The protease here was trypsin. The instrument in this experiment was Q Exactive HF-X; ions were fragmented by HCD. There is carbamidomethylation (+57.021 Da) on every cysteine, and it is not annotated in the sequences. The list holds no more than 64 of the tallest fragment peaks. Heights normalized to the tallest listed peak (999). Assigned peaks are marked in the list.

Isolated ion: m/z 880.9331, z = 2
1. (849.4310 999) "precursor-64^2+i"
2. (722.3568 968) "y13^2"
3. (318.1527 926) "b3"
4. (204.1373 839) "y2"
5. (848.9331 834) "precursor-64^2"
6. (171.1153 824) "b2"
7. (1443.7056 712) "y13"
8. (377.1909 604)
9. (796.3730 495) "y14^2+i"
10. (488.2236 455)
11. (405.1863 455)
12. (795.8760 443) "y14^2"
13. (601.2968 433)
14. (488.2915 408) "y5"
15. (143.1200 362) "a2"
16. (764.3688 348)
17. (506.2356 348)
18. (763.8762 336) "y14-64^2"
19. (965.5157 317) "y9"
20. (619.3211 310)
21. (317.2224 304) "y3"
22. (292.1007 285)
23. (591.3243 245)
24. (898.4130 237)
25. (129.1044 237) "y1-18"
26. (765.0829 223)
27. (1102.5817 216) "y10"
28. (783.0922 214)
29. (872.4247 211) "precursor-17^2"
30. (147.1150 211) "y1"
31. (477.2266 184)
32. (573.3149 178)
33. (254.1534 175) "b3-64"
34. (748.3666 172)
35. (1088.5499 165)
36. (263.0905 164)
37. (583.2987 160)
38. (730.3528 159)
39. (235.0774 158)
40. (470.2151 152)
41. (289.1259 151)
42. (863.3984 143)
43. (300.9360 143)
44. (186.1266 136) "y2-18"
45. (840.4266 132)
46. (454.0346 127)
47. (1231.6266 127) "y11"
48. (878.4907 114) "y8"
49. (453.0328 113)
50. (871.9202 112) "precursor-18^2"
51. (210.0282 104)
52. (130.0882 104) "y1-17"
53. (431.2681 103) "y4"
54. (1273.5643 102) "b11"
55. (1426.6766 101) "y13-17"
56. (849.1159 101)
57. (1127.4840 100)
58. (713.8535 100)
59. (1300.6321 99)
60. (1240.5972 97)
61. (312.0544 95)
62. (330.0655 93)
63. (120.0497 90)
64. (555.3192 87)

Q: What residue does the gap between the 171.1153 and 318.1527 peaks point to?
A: The difference is 147.0374, which corresponds to methionine (M) with oxidation, residue mass 147.0354.

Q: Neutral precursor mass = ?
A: 1759.852 Da = 2 × (m/z − 1.00728).

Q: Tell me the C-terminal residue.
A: K = lysine.

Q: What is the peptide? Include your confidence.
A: GIM[Oxidation]PDEHSNYLGNIGK
Estimated probability: 0.99

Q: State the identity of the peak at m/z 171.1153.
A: The m/z 171.1153 peak is b2, meaning the first 2 residues (GI), charge 1+.

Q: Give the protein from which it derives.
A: Putative pyruvate oxidase, thiamin-dependent, FAD-binding (BTBSAS_160025, A0A2X0Q197, Brochothrix thermosphacta), residues 240 to 255; number of other genes with the same peptide: 1.